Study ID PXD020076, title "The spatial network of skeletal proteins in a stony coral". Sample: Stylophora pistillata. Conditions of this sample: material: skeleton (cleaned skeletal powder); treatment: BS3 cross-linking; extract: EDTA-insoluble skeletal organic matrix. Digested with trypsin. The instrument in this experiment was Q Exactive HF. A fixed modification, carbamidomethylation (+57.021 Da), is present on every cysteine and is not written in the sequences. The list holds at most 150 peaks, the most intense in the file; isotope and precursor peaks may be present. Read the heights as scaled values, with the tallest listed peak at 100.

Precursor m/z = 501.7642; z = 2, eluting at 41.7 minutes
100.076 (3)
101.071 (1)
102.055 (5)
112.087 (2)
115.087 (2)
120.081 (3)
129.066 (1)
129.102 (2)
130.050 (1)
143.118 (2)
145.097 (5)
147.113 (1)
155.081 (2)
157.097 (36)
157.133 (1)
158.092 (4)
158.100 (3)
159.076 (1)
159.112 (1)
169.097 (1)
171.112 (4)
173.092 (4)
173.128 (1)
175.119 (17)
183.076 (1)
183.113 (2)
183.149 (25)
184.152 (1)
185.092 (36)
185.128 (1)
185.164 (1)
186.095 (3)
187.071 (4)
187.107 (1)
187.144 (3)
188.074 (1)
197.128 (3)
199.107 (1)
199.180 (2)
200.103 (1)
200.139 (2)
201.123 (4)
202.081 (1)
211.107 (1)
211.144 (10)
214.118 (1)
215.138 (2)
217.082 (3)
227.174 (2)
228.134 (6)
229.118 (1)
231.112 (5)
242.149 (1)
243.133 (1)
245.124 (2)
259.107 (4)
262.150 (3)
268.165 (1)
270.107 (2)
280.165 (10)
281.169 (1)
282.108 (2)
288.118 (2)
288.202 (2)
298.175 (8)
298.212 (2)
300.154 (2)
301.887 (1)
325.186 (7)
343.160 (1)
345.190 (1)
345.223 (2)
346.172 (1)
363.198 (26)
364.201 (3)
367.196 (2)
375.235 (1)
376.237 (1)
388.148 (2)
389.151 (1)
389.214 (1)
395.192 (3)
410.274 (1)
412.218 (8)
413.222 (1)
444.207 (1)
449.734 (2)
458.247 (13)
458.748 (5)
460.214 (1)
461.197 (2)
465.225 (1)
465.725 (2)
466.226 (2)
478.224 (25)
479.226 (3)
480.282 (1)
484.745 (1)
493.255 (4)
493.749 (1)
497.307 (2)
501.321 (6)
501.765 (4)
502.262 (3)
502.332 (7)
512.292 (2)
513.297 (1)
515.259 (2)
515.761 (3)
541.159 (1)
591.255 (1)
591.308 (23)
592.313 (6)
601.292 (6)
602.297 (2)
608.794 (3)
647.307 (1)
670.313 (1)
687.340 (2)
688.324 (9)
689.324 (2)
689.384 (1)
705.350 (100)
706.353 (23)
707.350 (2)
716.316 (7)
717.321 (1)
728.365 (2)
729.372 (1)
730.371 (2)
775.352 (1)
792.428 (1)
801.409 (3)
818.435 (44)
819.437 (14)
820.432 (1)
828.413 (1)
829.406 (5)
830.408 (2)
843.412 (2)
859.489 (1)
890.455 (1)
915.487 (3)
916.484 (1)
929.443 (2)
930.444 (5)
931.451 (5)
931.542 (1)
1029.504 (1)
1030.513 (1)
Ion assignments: 175.119 is y1 +R, 262.150 is y2 +S, 363.198 is y3 +T, 478.224 is y4 +D, 591.308 is y5 +I, 705.350 is y6 +N, 818.435 is y7 +I, 915.487 is y8 +P, 458.247 is y8^2+, 185.092 is b2 +SP, 298.175 is b3 +I, 412.218 is b4 +N, 828.413 is b8, 158.092 is y1-17, 245.124 is y2-17, 345.190 is y3-18, 346.172 is y3-17, 460.214 is y4-18, 461.197 is y4-17, 687.340 is y6-18, 688.324 is y6-17, 801.409 is y7-17, 449.734 is y8-17^2+, 280.165 is b3-18, 395.192 is b4-17, 157.097 is a2, 493.255 is p-17^2+, 501.765 is p^2+, 183.149 is int PI-28, 200.139 is int IN-28, 201.123 is int ID-28, 211.144 is int PI, 217.082 is int DT, 228.134 is int IN, 229.118 is int ID, 325.186 is int PIN, 343.160 is int NID, 444.207 is int NIDT, 112.087 is imm(R-17), 158.100 is a2 isotope, 184.152 is int PI-28 isotope, 186.095 is b2 isotope, 281.169 is b3-18 isotope, 364.201 is y3 isotope, 413.222 is b4 isotope, 458.748 is y8^2+ isotope, 479.226 is y4 isotope, 502.262 is p^2+ isotope, 592.313 is y5 isotope, 689.324 is y6-17 isotope, 706.353 is y6 isotope, 707.350 is y6 2nd isotope, 819.437 is y7 isotope, 916.484 is y8 isotope
Peptide: SPINIDTSR (99%)
Share of listed intensity explained: 73% | Bonds covered: 8 of 8 | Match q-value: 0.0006 | Peptide ends: one end was not made by the enzyme | Residues whose order the peaks leave open: none